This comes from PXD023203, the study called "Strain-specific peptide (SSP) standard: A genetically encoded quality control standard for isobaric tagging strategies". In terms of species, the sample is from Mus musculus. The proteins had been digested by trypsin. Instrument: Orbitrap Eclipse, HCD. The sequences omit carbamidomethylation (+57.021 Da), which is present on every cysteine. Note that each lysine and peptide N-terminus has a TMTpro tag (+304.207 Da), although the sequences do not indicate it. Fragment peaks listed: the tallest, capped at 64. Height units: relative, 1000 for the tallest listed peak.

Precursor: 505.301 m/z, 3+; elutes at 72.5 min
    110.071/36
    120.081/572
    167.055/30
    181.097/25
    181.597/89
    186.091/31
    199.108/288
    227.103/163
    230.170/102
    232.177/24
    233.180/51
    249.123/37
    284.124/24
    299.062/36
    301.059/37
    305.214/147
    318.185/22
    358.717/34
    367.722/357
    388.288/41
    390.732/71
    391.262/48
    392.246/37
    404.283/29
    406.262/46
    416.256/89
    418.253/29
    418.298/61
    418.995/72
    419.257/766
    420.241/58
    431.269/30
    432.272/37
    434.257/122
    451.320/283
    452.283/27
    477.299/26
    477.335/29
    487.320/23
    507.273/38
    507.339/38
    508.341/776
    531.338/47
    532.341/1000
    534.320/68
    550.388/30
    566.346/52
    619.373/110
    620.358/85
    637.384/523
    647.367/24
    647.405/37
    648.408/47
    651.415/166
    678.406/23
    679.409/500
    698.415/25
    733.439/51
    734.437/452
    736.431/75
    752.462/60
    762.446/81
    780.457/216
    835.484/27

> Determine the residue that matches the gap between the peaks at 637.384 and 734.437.
The residue mass of proline (P) is 97.053, which matches the gap of 97.053.

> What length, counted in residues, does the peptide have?
Its length is 8 residues.

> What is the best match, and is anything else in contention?
* NLFTPEGK: 99%

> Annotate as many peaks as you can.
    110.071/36 [?]
    120.081/572 [imm F]
    167.055/30 [?]
    181.097/25 [internal TP-H2O]
    181.597/89 [?]
    186.091/31 [?]
    199.108/288 [internal TP]
    227.103/163 [internal PE]
    230.170/102 [?]
    232.177/24 [?]
    233.180/51 [?]
    249.123/37 [internal FT]
    284.124/24 [internal PEG]
    299.062/36 [?]
    301.059/37 [?]
    305.214/147 [tag ion]
    318.185/22 [?]
    358.717/34 [y4-H2O^2]
    367.722/357 [y4^2]
    388.288/41 [?]
    390.732/71 [?]
    391.262/48 [a1]
    392.246/37 [?]
    404.283/29 [?]
    406.262/46 [?]
    416.256/89 [?]
    418.253/29 [?]
    418.298/61 [?]
    418.995/72 [?]
    419.257/766 [b1]
    420.241/58 [?]
    431.269/30 [?]
    432.272/37 [?]
    434.257/122 [?]
    451.320/283 [y1]
    452.283/27 [?]
    477.299/26 [?]
    477.335/29 [?]
    487.320/23 [?]
    507.273/38 [?]
    507.339/38 [?]
    508.341/776 [y2]
    531.338/47 [?]
    532.341/1000 [b2]
    534.320/68 [?]
    550.388/30 [?]
    566.346/52 [?]
    619.373/110 [y3-H2O]
    620.358/85 [y3-NH3]
    637.384/523 [y3]
    647.367/24 [?]
    647.405/37 [?]
    648.408/47 [?]
    651.415/166 [a3]
    678.406/23 [?]
    679.409/500 [b3]
    698.415/25 [?]
    733.439/51 [?]
    734.437/452 [y4]
    736.431/75 [?]
    752.462/60 [a4]
    762.446/81 [b4-H2O]
    780.457/216 [b4]
    835.484/27 [y5]